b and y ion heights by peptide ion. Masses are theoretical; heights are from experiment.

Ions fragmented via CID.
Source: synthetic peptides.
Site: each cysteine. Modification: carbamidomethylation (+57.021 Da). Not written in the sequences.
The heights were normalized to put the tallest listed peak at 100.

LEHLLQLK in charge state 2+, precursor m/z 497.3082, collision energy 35
147.113	1	y1
243.134	5	b2
247.142	1	b4^2+
251.173	2	y4^2+
260.197	5	y2
307.715	1	y5^2+
367.713	1	b6^2+
376.245	100	y6^2+
380.193	8	b3
388.255	4	y3
424.255	1	b7^2+
440.766	10	y7^2+
493.277	1	b4
501.340	5	y4
606.361	5	b5
614.424	14	y5
734.420	4	b6
751.482	19	y6
847.504	8	b7
880.525	1	y7

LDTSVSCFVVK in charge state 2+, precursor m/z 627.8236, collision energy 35
229.118	7	b2
246.181	6	y2
330.166	6	b3
345.250	4	y3
370.194	1	y6^2+
417.198	2	b4
419.728	2	y7^2+
463.244	1	y8^2+
492.318	5	y4
513.768	33	y9^2+
516.266	26	b5
571.282	1	y10^2+
603.298	4	b6
652.349	15	y5
739.381	100	y6
763.329	2	b7
838.449	24	y7
910.398	3	b8
925.481	18	y8
1009.466	7	b9
1026.529	21	y9
1108.534	9	b10
1141.556	3	y10

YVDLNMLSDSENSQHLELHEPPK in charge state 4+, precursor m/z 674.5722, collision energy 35
203.111	1	y5^3+
244.166	1	y2
263.139	26	b2
304.164	1	y5^2+
321.515	1	y8^3+
341.218	9	y3
360.706	3	y6^2+
367.201	1	y9^3+
378.166	12	b3
425.227	5	y7^2+
438.898	1	y11^3+
470.261	2	y4
476.913	3	y12^3+
481.769	2	y8^2+
491.250	5	b4
550.298	4	y9^2+
587.280	23	y15^3+
605.293	14	b5
607.320	4	y5
614.328	3	y10^2+
653.985	16	y17^3+
697.665	7	y18^3+
714.865	20	y12^2+
720.404	6	y6
736.333	100	b6
742.676	1	b19^3+
785.690	9	b20^3+
818.041	4	b21^3+
822.902	18	y14^2+
849.417	9	b7
849.446	9	y7
850.392	5	b22^3+
867.375	2	b15^2+
936.450	2	b8
962.531	5	y8
988.439	2	b17^2+
1051.476	3	b9
1099.589	1	y9
1113.510	1	b19^2+
1138.509	1	b10
1217.071	1	y21^2+
1226.558	1	b21^2+
1227.648	1	y10
1267.551	1	b11
1314.680	1	y11
1428.723	1	y12

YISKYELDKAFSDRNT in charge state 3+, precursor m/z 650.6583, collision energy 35
234.108	1	y2
253.122	1	y4^2+
277.155	4	b2
328.176	1	b5^2+
364.187	2	b3
370.172	1	y6^2+
390.210	5	y3
405.691	1	y7^2+
449.239	1	b7^2+
469.738	11	y8^2+
492.282	1	b4
505.237	3	y4
527.252	2	y9^2+
570.800	2	b9^2+
583.794	5	y10^2+
592.269	19	y5
606.319	9	b10^2+
655.345	1	b5
679.853	2	b11^2+
723.369	1	b12^2+
729.847	22	y12^2+
739.337	29	y6
780.883	5	b13^2+
784.388	4	b6
793.894	9	y13^2+
810.374	23	y7
837.410	100	y14^2+
858.933	1	b14^2+
893.952	5	y15^2+
897.472	3	b7
915.955	7	b15^2+
938.469	3	y8
1012.499	10	b8
1053.496	1	y9
1140.594	2	b9
1166.580	1	y10
1211.631	1	b10
1295.623	1	y11
1358.699	1	b11
1458.686	1	y12

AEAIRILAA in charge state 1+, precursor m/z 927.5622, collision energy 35
272.124	3	b3
385.208	3	b4
541.309	24	b5
543.361	3	y5
654.393	8	b6
656.445	9	y6
727.482	100	y7
767.477	9	b7
838.515	41	b8
856.525	28	y8

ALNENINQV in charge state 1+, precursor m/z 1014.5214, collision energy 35
299.171	1	b3
360.188	3	y3
428.214	3	b4
473.272	3	y4
542.257	12	b5
587.315	9	y5
655.341	69	b6
716.357	5	y6
769.384	24	b7
830.400	17	y7
897.442	100	b8
943.484	1	y8

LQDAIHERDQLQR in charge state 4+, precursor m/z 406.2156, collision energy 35
152.092	1	y2^2+
175.119	1	y1
242.150	5	b2
272.664	1	y4^2+
303.178	1	y2
315.502	1	y7^3+
321.838	1	b8^3+
330.177	1	y5^2+
339.682	1	b6^2+
360.181	1	b9^3+
361.188	9	y8^3+
398.883	3	y9^3+
402.867	1	b10^3+
408.228	1	y6^2+
416.262	1	y3
422.562	7	y10^3+
428.214	1	b4
440.562	1	b11^3+
460.904	100	y11^3+
472.749	5	y7^2+
482.254	1	b8^2+
483.248	1	b12^3+
503.590	38	y12^3+
539.767	1	b9^2+
541.279	7	y8^2+
541.298	7	b5
544.320	1	y4
597.821	3	y9^2+
603.797	1	b10^2+
633.339	2	y10^2+
659.347	1	y5
660.339	1	b11^2+
678.357	1	b6
690.853	1	y11^2+
724.368	1	b12^2+
807.400	1	b7